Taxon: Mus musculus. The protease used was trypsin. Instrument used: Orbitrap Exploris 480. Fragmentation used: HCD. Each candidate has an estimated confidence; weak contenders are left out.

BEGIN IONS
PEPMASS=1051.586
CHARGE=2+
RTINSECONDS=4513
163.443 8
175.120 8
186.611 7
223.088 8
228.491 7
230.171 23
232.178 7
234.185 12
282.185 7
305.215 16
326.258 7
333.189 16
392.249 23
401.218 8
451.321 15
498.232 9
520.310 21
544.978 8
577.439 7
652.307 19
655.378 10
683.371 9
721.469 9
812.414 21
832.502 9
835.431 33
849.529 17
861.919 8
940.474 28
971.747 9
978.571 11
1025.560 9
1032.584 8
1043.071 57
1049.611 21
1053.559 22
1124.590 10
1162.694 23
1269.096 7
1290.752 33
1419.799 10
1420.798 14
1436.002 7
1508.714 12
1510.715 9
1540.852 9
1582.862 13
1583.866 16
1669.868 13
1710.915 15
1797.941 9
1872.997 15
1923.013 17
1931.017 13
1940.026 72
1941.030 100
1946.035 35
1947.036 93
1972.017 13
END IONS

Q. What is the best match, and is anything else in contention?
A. {"[+304.2071]-SQYEQLAEQNRK[+304.2071]": "confident"}

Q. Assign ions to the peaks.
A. 451.321 [y1] | 721.469 [y3] | 849.529 [y4] | 978.571 [y5] | 1049.611 [y6] | 1162.694 [y7] | 1290.752 [y8] | 1419.799 [y9] | 1582.862 [y10] | 1710.915 [y11] | 392.249 [b1] | 520.310 [b2] | 683.371 [b3] | 812.414 [b4] | 940.474 [b5] | 1053.559 [b6] | 1124.590 [b7] | 832.502 [y4-NH3] | 1032.584 [y6-NH3] | 655.378 [a3] | 1025.560 [a6] | 1043.071 [precursor-NH3++] | 305.215 [whole tag] | 1420.798 [y9 isotope] | 1583.866 [y10 isotope]

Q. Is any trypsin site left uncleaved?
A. Missed cleavage count: 1; located after R11.

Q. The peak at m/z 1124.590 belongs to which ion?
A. Ion: b7. m/z: 1124.590. Corresponds to the first 7 residues (SQYEQLA), charge 1+.

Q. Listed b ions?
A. b1, b2, b3, b4, b5, b6 and b7.

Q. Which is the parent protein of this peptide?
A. Keratin, type I cytoskeletal 10 (KRT10, P13645, Homo sapiens), residues 323 to 334.